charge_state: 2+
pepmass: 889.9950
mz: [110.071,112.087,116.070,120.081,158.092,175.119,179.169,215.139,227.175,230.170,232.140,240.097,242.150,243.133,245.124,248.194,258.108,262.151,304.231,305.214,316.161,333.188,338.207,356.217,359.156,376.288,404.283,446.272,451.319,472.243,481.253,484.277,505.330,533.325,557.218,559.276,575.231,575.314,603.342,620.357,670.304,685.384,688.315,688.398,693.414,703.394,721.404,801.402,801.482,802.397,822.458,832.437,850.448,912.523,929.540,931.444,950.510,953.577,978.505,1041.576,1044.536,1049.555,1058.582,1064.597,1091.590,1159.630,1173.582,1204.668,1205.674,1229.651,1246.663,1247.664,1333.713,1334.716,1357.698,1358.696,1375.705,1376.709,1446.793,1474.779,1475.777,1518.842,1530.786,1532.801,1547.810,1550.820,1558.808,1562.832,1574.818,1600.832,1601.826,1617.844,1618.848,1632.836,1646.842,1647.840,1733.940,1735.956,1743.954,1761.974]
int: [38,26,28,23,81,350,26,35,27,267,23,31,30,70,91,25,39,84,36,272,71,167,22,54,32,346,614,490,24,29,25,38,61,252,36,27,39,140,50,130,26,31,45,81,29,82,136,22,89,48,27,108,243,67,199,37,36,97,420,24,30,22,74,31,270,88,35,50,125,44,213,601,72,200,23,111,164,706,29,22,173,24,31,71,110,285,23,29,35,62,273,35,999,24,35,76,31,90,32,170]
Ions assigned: 175.119: y1+ +R, 262.151: y2+ +S, 333.188: y3+ +A, 446.272: y4+ +I, 575.314: y5+ +E, 688.398: y6+ +I, 801.482: y7+ +L, 929.540: y8+ +Q, 1058.582: y9+ +E, 1159.630: y10+ +T, 1246.663: y11+ +S, 1375.705: y12+ +E, 404.283: b1+ +[+304.2071]-V, 533.325: b2+ +E, 620.357: b3+ +S, 721.404: b4+ +T, 850.448: b5+ +E, 978.505: b6+ +Q, 1091.590: b7+ +L, 1204.668: b8+ +I, 1333.713: b9+ +E, 1446.793: b10+ +I, 158.092: y1-NH3+, 245.124: y2-NH3+, 316.161: y3-NH3+, 1357.698: y12-H2O+, 703.394: b4-H2O+, 832.437: b5-H2O+, 376.288: a1+, 505.330: a2+, 693.414: a4+, 950.510: a6+, 215.139: internal IE-CO, 227.175: internal LI, 240.097: internal EQ-H2O, 242.150: internal QL, 243.133: internal IE, 258.108: internal EQ, 338.207: internal LIE-H2O, 356.217: internal LIE, 359.156: internal TEQ, 484.277: internal EQLI, 112.087: imm R-NH3, 305.214: intact tag
Proposed peptides:
1. [+304.2071]-VESTEQLIEIASR (confidence 0.99)
Modified residues: a TMTpro tag on the N-terminus | Monoisotopic mass: 1777.9746 Da | Error: +0.5 ppm | Explained intensity: 51% | Backbone bonds with an ion: 12 of 12 | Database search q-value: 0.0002 | From protein: Laminin subunit gamma-1 (Lamc1, P02468) | Location: 1136-1148 | Protein's organism: Mus musculus

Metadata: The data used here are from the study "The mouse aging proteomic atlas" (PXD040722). The sample material stems from Mus musculus. Sample details: strain: C57BL/6J; genotype: wild type; mixed in run: ages 6, 15, 24 and 30 months. Digestion was done with trypsin. Spectra were acquired on Orbitrap Fusion Lumos.